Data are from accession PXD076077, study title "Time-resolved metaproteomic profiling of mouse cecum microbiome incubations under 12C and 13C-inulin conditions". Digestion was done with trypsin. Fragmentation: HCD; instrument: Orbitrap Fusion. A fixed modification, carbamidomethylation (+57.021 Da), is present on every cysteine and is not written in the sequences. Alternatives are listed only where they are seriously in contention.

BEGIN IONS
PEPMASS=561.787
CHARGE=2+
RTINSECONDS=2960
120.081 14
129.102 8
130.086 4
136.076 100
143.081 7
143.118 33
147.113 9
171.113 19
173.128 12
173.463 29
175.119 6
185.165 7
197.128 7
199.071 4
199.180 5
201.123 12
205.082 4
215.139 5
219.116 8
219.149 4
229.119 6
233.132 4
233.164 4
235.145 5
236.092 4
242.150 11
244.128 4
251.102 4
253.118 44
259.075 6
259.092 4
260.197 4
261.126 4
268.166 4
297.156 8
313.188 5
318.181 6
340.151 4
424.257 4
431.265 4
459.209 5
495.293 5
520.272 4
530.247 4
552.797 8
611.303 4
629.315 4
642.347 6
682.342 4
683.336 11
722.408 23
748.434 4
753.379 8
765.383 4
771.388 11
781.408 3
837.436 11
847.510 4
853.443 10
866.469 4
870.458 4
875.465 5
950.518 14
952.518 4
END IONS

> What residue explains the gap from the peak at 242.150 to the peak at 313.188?
The separation is 71.038, consistent with alanine (A) at residue mass 71.037.

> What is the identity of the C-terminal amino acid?
Alanine (A)

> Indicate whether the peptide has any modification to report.
The answer is no.

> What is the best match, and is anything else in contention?
AAVASIEEVYA - 0.99

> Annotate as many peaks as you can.
136.08 Y immonium, 143.08 b2, 242.15 b3, 253.12 y2, 313.19 b4, 459.21 int SIEE, 495.29 b6-18, 642.35 b7, 753.38 b8-18, 771.39 b8, 870.46 b9

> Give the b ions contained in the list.
b2, b3, b4, b7, b8 and b9.

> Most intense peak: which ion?
It is Y immonium at m/z 136.076: the immonium ion of tyrosine.

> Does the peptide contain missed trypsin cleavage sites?
There are none.

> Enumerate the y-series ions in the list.
y2.